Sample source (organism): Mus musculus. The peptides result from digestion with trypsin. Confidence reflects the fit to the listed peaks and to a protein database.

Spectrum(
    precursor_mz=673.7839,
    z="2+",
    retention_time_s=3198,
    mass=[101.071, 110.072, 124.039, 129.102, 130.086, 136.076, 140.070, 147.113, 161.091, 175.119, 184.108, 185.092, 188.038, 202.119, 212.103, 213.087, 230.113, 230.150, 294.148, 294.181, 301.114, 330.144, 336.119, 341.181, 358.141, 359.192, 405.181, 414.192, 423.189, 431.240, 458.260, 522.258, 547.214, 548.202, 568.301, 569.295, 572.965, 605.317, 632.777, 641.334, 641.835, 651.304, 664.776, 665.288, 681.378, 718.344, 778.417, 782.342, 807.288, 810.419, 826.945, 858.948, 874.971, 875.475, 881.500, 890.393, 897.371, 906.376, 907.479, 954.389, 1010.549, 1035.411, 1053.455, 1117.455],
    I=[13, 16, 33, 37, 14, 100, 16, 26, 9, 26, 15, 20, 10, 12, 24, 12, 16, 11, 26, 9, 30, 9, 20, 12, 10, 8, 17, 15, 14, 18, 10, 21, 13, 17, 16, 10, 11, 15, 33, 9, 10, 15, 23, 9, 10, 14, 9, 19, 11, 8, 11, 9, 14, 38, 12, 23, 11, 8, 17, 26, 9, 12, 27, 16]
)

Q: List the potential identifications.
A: QTYGDMEVEM[+15.9949]K
Confidence: firm, 99%

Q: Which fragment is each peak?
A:
101.071 a1
129.102 y1-18
130.086 y1-17
136.076 immonium Y
147.113 y1
202.119 a2
212.103 b2-18
213.087 b2-17
230.113 b2
230.150 y2-64
294.148 y2
336.119 int. YGD
359.192 y3-64
405.181 y3-18
423.189 y3
458.260 y4-64
522.258 y4
547.214 b5-18
548.202 b5-17
651.304 y5
664.776 p-18^2
718.344 y6-64
782.342 y6
890.393 y8-64
897.371 y7
954.389 y8
1035.411 b9-18
1053.455 y9-64
1117.455 y9

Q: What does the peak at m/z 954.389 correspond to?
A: m/z 954.389 is y8: the last 8 residues (GDMEVEMK), charge 1+.

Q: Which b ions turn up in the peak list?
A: b2.

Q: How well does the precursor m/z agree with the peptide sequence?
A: The calculated m/z comes out at 673.7838, for an error of +0.2 ppm.

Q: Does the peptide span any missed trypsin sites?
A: No, none.